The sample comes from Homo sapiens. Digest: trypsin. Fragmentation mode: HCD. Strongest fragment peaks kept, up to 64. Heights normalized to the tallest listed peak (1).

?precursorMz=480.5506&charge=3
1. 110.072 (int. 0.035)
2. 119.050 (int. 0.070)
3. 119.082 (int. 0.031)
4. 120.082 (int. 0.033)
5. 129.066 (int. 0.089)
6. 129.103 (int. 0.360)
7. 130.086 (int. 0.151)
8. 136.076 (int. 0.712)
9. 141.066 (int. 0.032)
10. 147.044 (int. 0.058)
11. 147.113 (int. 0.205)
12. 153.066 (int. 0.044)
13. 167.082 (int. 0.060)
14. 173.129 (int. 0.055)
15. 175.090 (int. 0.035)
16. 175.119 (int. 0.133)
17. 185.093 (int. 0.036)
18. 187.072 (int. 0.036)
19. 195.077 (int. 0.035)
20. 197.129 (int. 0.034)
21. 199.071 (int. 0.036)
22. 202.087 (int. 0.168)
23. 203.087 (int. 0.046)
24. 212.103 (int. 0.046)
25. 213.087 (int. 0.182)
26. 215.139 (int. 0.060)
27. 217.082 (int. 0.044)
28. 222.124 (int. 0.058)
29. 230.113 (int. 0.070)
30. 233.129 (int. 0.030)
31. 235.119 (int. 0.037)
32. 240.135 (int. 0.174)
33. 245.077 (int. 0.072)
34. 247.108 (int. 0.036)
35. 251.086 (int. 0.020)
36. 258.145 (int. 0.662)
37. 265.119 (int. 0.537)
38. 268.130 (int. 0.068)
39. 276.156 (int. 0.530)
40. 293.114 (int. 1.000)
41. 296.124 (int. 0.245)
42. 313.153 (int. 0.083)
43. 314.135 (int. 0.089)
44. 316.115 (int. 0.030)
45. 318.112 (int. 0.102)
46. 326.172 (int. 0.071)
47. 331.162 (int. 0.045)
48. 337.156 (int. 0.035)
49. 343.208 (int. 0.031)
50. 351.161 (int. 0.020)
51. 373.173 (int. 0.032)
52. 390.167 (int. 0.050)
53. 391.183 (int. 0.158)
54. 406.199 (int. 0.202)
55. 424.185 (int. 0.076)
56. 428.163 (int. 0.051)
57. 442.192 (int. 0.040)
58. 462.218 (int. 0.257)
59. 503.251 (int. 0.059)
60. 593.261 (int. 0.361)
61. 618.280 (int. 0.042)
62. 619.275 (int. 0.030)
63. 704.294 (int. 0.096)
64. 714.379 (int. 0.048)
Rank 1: YEIPDTQMADEK
Chance of being right: 0.99
Mods: none; Chemical formula: C61H94N14O24S; Backbone bonds with an ion: 9 of 11; Protein match: Acid-sensing ion channel 1 (ASIC1, P78348); Protein positions: 122-133; Taxon: Homo sapiens; Residues the ladder does not order: Y1-E2, T6-Q7
Identified fragments:
129.103: y1-H2O
130.086: y1-NH3
136.076: imm Y
147.113: y1
175.090: int MA-CO
185.093: int PD-CO
187.072: int AD
199.071: int DT-H2O
203.087: int MA
212.103: int TQ-H2O
213.087: int PD
217.082: int DT
230.113: int TQ
245.077: int DE
258.145: y2-H2O
265.119: a2
276.156: y2
293.114: b2
296.124: int PDT-H2O
314.135: int PDT
316.115: int ADE
318.112: int MAD
326.172: int IPD
373.173: y3-H2O
391.183: y3
406.199: b3
442.192: int PDTQ
462.218: y4
503.251: b4
593.261: y5
618.280: b5
704.294: y6-NH3